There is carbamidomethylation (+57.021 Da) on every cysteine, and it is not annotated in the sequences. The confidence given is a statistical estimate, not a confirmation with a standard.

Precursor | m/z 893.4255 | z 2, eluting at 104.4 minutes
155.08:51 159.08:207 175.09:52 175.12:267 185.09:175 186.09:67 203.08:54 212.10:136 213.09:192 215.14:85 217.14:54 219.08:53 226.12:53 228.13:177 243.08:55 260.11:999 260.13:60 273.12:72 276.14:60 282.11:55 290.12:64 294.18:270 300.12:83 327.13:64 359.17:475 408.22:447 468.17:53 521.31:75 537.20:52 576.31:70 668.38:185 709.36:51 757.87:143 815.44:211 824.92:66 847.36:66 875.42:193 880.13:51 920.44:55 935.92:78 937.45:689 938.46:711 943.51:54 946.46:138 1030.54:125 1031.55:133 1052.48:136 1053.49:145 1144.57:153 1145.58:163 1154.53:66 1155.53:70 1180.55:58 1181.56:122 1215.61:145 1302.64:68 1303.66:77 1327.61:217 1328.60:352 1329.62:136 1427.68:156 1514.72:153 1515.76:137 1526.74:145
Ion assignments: {"b2": 159.08, "b3": 273.12, "y2": 294.18, "y3": 408.22, "y4": 521.31, "y5": 668.38, "y6": 815.44, "y7": 943.51, "y8": 1030.54, "y8 isotope": 1031.55, "y9": 1144.57, "y9 isotope": 1145.58, "y10": 1215.61, "y11": 1302.64}
Best hit: SANPNSANSQFFINFK
Est. probability: 0.90
PTMs: none; Molecular formula: C80H116N22O25; Theoretical neutral mass: 1784.8482 Da; Error: -6.6 ppm; Protein: Peptidyl-prolyl cis-trans isomerase (KBY27_01805, A0A9Q3WIR1); Position in protein: 107-122; Species: Ruegeria pomeroyi; Measured neutral mass: 1784.836 Da; Order taken from the database: S1-A2, P4-N5, F15-K16

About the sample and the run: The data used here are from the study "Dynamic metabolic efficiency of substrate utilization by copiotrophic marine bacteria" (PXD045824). The study's record names Alteromonas macleodii and Ruegeria pomeroyi DSS-3. Experimental condition: strain: DSS-3; material: cells; medium: acetate. Proteins were cut into peptides with trypsin. The instrument in this experiment was Orbitrap Fusion.